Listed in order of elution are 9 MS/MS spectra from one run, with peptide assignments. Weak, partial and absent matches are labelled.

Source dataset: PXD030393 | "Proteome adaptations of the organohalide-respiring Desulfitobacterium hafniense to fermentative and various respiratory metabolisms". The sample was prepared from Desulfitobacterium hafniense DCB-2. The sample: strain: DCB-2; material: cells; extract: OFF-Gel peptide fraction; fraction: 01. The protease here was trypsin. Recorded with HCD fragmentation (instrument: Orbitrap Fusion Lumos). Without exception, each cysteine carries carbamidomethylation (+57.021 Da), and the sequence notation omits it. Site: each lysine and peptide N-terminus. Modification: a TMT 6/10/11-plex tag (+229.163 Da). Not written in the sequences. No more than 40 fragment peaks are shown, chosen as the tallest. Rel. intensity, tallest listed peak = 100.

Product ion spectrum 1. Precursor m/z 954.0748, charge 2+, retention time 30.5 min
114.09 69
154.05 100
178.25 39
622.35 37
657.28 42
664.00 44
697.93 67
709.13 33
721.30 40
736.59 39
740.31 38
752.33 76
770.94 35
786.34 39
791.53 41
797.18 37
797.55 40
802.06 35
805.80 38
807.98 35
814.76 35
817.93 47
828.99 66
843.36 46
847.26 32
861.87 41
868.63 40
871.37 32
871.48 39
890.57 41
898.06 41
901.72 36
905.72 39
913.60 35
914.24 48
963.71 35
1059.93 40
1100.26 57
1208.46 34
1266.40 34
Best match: no confident match
Neutral mass: 1906.135 Da

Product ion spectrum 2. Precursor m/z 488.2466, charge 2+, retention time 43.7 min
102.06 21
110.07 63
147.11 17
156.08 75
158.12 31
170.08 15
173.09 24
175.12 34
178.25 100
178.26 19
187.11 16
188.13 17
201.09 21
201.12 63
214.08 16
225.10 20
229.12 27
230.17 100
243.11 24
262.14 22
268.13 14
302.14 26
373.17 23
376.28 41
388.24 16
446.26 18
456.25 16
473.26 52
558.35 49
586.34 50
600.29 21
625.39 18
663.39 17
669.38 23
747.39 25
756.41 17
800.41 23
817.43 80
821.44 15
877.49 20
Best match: not identified
Neutral mass: 974.479 Da

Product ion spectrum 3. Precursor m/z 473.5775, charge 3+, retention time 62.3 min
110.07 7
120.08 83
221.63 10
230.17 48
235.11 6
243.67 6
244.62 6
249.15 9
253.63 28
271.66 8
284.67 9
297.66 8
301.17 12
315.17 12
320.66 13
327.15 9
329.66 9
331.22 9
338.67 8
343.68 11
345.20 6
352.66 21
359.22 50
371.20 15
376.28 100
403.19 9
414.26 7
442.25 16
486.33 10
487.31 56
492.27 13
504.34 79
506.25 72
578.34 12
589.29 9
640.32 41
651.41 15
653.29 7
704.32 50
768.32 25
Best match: not identified
Neutral mass: 1417.711 Da

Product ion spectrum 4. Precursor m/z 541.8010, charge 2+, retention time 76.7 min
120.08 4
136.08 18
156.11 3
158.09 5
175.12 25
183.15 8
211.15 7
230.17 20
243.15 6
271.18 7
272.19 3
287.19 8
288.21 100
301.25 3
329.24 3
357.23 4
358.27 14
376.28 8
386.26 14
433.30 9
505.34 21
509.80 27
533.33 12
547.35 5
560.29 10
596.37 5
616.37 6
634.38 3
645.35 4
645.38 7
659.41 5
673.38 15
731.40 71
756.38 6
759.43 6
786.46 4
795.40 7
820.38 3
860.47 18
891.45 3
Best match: GVFM[Oxidation]DIR (moderate, 80%)
Neutral mass: 1081.587 Da
Peak labels: 120.08 [imm. F], 158.09 [y_1-NH3], 175.12 [y_1], 230.17 [cleaved tag], 271.18 [y_2-NH3], 287.19 [b_1], 288.21 [y_2], 358.27 [a_2], 386.26 [b_2], 505.34 [a_3], 509.80 [p-CH4SO²⁺], 533.33 [b_3], 616.37 [b_4-CH4SO], 731.40 [b_5-CH4SO], 795.40 [b_5]

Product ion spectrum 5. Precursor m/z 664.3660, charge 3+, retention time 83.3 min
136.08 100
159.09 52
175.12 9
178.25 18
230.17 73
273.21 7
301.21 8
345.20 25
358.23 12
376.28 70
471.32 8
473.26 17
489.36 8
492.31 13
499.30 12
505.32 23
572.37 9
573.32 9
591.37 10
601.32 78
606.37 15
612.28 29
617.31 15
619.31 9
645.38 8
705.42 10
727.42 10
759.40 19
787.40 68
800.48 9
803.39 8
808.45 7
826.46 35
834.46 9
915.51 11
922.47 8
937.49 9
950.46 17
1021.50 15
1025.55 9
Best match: unknown
Neutral mass: 1990.076 Da

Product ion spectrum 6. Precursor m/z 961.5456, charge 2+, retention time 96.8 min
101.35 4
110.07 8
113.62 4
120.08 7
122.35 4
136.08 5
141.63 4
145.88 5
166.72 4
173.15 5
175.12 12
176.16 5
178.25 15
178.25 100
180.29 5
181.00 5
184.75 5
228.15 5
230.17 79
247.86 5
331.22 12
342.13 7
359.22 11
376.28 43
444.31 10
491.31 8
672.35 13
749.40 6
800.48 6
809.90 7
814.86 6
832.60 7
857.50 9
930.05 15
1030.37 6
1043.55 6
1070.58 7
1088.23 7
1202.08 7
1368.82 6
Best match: no reliable match
Neutral mass: 1921.077 Da

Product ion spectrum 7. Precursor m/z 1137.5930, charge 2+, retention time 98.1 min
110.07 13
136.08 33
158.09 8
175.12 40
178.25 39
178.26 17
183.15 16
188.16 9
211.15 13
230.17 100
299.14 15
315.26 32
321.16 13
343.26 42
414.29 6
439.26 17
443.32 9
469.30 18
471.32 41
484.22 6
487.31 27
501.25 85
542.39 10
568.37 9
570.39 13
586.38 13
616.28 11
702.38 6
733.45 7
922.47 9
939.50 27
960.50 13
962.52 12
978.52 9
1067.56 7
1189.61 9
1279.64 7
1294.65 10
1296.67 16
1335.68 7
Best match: no peptide assigned
Neutral mass: 2273.171 Da

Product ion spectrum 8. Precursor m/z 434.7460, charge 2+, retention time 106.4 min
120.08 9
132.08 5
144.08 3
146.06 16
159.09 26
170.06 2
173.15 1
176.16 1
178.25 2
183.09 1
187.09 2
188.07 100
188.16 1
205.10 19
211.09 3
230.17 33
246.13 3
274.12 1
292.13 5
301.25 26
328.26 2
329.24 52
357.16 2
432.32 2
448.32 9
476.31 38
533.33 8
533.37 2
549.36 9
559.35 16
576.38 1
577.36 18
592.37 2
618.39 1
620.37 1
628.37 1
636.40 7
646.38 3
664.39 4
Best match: no confident match
Neutral mass: 867.477 Da

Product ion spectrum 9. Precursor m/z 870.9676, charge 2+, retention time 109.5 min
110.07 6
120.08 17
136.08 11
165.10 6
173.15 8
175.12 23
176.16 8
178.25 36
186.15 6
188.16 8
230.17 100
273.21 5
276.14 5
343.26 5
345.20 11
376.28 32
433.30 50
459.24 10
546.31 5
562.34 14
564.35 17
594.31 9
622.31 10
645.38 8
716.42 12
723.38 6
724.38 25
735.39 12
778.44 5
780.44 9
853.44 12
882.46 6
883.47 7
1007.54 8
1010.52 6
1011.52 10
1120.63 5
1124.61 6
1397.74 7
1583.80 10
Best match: DNYIFQLIQSDR (strong, 90%)
PTMs: only the fixed ones
Intensity explained: 38%
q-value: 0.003
Neutral mass: 1739.921 Da
Residues whose order the peaks leave open: L7-D11
Peak labels: 120.08 [imm. F], 136.08 [imm. Y], 175.12 [y_1], 230.17 [cleaved tag], 345.20 [b_1], 459.24 [b_2], 594.31 [a_3], 622.31 [b_3], 735.39 [b_4], 882.46 [b_5], 1010.52 [b_6]